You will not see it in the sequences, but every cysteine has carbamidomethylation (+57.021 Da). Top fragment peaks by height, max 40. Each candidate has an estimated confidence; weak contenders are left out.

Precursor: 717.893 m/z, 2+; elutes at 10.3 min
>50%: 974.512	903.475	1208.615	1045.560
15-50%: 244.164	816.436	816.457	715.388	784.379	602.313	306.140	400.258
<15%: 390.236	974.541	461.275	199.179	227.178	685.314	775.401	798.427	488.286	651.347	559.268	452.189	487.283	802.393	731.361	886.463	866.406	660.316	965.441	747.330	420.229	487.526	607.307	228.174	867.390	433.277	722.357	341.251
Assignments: 244.164 (y2); 400.258 (y4); 487.283 (y5); 602.313 (y6); 715.388 (y7); 816.436 (y8); 903.475 (y9); 974.512 (y10); 1045.560 (y11); 1208.615 (y12); 227.178 (b2); 390.236 (b3); 461.275 (b4); 798.427 (y8-H2O); 886.463 (y9-NH3); 199.179 (a2); 433.277 (a4)
Call: LIYAASTLDSGVPK
Estimated confidence: 99%
PTMs: none
Theoretical neutral mass: 1433.7766 Da
Cleavages seen: 10 of 13
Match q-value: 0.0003
Organism: Mus musculus
Precursor neutral mass: 1433.771 Da

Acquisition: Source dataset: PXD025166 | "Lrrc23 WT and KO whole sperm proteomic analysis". The sample material stems from Mus musculus. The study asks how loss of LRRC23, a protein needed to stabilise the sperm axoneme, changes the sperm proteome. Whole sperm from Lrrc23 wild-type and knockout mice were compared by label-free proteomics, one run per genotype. Recorded for this sample: material: sperm; genotype: Lrrc23 knockout; extract: urea lysate, trypsin digest. Protease: trypsin. Run on timsTOF Pro.